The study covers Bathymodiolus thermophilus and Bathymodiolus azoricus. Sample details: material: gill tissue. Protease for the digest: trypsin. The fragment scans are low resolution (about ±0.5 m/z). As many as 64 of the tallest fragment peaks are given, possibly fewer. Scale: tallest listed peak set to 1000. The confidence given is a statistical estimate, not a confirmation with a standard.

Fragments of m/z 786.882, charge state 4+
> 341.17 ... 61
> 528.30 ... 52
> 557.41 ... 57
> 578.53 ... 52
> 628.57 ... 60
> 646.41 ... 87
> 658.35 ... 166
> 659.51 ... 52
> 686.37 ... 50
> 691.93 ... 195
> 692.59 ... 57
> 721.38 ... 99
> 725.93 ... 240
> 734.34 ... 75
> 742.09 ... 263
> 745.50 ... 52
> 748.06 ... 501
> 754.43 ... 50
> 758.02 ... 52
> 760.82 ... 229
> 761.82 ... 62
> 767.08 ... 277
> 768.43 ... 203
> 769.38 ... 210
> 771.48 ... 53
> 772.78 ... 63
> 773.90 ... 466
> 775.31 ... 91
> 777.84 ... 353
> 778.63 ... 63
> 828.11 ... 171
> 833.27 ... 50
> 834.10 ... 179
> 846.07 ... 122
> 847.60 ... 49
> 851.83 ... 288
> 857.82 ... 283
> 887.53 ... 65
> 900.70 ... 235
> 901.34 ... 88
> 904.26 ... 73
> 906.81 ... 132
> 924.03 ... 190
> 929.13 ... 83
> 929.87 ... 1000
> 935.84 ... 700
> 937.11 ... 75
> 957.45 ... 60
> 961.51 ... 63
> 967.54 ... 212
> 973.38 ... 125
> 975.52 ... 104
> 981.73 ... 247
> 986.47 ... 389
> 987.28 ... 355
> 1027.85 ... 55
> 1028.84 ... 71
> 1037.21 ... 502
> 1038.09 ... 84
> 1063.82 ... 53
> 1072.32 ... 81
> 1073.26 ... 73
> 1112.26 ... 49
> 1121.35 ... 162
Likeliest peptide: GGILSM(+15.99)ANSGPATN(+0.98)GSQFFITHTATPHLDGK [0.85]; something else [0.15]
Modifications: oxidation on M6 and deamidation on N14; Share of listed intensity explained: 37%; Precursor neutral mass: 3143.499 Da
Ion assignments: 935.84 y27 3+; 1037.21 y19 2+; 748.06 y21 3+; 986.47 y18 2+; 767.08 y22 3+ or y7; 900.70 y16 2+; 691.93 y19 3+; 834.10 y24 3+; 658.35 y18 3+; 1121.35 y21 2+; 906.81 y26 3+; 973.38 y28 3+ or a11; 646.41 b7; 929.13 y17 2+; 1072.32 b12 or y20 2+; 904.26 b10; 341.17 b4